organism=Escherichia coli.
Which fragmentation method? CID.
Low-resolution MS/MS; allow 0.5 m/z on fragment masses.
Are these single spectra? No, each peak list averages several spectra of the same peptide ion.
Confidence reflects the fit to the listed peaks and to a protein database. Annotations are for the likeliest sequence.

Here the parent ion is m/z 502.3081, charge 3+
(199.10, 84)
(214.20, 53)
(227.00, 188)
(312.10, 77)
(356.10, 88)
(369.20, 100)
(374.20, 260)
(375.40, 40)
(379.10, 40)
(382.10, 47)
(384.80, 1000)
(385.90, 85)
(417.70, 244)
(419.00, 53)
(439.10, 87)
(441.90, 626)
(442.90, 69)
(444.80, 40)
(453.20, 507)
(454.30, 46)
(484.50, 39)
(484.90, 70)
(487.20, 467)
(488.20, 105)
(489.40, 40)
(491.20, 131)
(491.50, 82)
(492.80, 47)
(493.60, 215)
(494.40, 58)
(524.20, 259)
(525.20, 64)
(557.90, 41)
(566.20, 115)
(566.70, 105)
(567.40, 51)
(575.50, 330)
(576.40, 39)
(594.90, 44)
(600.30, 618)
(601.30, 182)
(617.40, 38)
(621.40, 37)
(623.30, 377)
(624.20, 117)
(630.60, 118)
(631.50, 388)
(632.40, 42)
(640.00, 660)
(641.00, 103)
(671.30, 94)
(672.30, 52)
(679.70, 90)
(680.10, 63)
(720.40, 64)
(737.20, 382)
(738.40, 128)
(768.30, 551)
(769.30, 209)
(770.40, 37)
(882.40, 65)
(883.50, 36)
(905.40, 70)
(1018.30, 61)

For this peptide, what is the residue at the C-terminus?
That is lysine (K).

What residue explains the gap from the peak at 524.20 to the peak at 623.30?
With a residue mass of 99.07, valine (V) matches the gap of 99.10.

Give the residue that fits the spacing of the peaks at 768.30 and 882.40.
The spacing of 114.10 matches asparagine (N), whose residue mass is 114.04.

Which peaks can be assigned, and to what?
374.20 is y4, 487.20 is y5, 600.30 is y6, 671.30 is y7, 768.30 is y8, 384.80 is y8 2+, 882.40 is y9, 441.90 is y9 2+, 491.20 is y10 2+, 575.50 is y12 2+, 640.00 is y13 2+, 227.00 is b2, 356.10 is b3, 524.20 is b5, 623.30 is b6, 737.20 is b7, 369.20 is b7 2+, 417.70 is b8 2+, 905.40 is b9, 566.20 is b11 2+, 594.90 is b12 2+, 679.70 is b14 2+, 621.40 is b13-H2O 2+, 199.10 is a2, 453.20 is b4 or b9 2+, 375.40 is y4 isotope, 488.20 is y5 isotope, 525.20 is b5 isotope, 601.30 is y6 isotope, 624.20 is b6 isotope, 672.30 is y7 isotope, 769.30 is y8 isotope, 883.50 is y9 isotope

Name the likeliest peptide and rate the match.
IIEPAVNPALIGAVK
Probability: 99%

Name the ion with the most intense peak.
m/z 384.80 represents y8 2+, namely the last 8 residues (PALIGAVK), charge 2+.

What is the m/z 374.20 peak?
The peak at m/z 374.20 is assigned to y4, which represents the last 4 residues (GAVK), charge 1+.